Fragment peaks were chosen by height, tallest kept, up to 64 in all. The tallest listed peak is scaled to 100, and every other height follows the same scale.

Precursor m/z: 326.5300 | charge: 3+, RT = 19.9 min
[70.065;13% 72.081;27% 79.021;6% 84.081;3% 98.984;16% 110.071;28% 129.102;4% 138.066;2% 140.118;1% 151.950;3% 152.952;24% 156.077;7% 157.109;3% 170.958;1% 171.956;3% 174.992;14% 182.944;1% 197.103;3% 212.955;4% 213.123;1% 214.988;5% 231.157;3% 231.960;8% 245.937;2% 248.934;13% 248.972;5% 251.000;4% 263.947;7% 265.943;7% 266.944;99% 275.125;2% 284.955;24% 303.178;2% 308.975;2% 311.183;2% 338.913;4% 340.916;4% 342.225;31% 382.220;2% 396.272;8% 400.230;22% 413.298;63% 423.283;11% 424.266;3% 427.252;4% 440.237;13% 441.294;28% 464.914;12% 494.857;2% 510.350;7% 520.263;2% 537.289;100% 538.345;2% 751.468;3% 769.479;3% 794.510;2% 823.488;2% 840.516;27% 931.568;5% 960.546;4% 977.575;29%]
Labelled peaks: y1 156.08 | y4 440.24 | y5 537.29 | b3 342.23 | b4 441.29 | b5 538.35 | b7 751.47 | y1-H2O 138.07 | y5-NH3 520.26 | b2-NH3 197.10 | b4-H2O 423.28 | b4-NH3 424.27 | a4 413.30 | a5 510.35 | p 977.58 | int(PGR) 311.18 | int(PGRA) 382.22 | imm P 70.07 | imm V 72.08 | imm K-NH3 84.08 | imm H 110.07
Interpretation: RGKVPGRAH (prob. 99%)
Modified residues: none
Formula: C41H72N18O10
Precursor error: +0.3 ppm
Explained intensity: 51%
Bonds covered: 5 of 8
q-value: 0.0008
Residues the ladder does not order: R1-K3, G6-R7

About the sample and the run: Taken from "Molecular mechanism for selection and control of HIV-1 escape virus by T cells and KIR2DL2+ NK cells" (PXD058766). The study's record names Homo sapiens and Human immunodeficiency virus 1. Measurement was carried out with no protease digestion. Acquired on Q Exactive HF.